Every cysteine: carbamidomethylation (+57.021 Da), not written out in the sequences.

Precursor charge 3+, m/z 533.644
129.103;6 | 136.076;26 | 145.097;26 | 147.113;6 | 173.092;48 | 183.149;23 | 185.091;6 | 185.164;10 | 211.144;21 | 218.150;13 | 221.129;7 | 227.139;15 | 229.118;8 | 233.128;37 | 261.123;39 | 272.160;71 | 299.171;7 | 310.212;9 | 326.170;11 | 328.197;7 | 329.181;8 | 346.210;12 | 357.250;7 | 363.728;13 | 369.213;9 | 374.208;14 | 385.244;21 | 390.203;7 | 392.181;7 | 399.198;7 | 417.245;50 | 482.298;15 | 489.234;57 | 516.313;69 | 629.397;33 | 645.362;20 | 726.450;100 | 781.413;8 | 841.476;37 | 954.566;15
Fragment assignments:
ion	m/z
y1	147.113
y2	218.150
y3	346.210
y4	417.245
y5	516.313
y6	629.397
y7	726.450
y7^2	363.728
y8	841.476
y9	954.566
b2	173.092
b3	272.160
b4	385.244
b5	482.298
b6	645.362
y1-18	129.103
y3-18	328.197
y3-17	329.181
a2	145.097
a4	357.250
internal-IP-28	183.149
internal-IP	211.144
internal-ID	229.118
internal-PY-28	233.128
internal-PY	261.123
internal-VAQ	299.171
internal-VIP	310.212
internal-IDP	326.170
internal-IPY	374.208
internal-YID	392.181
internal-PYID	489.234
Imm-Y	136.076
Top hit: TAVIPYIDPLVAQAK (prob. 99%)
Modified residues: none
Chemical formula: C75H123N17O21
Intensity explained: 92%
Cleavages seen: 13 of 14
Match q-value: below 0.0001
Protein match: Uncharacterized protein (SMACR_03397, A0A8S8ZXE4)
Protein positions: 213-227
Species: Sordaria macrospora
Order not shown by the fragments: T1-A2

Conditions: Taxonomy: Sordaria macrospora. Sample details: strain: R19027 (wild type); genotype: wild type; genome: PRJNA391581; material: mycelium; time: 7 days; medium: BMM liquid medium; method: trypsin digestion, pH 8. The proteins underwent trypsin digestion.